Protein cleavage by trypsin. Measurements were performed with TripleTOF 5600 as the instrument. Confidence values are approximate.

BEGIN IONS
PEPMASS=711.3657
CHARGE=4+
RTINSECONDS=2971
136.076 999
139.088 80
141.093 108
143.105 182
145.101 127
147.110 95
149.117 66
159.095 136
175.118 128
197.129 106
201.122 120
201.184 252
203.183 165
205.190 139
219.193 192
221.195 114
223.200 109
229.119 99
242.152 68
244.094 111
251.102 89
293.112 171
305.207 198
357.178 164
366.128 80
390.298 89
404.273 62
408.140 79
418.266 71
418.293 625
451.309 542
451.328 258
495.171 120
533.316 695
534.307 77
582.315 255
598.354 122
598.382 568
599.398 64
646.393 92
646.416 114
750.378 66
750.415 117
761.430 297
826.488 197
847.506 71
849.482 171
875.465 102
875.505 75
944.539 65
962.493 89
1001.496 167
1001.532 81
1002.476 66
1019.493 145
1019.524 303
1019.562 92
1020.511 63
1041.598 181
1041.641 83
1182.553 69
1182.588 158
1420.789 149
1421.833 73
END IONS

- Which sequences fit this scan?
  (itraq8)-IDIDNSGYVSDYELQDLFK(itraq8)
P(correct): 0.99
Competing matches: -

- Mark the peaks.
  451.309 y1, 598.382 y2, 826.488 y4, 418.293 b1, 533.316 b2, 646.416 b3, 761.430 b4, 875.465 b5, 962.493 b6, 1019.524 b7, 1182.588 b8, 1001.532 b7-H2O, 1002.476 b7-NH3, 390.298 a1, 293.112 int. YE, 366.128 int. SDY, 495.171 int. SDYE, 136.076 immonium Y

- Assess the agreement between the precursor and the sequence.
  m/z (calc) = 711.3706; error = -6.9 ppm.

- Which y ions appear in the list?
  y1, y2 and y4.

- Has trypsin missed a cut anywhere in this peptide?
  Missed cleavages: none.

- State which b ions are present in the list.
  b1, b2, b3, b4, b5, b6, b7 and b8.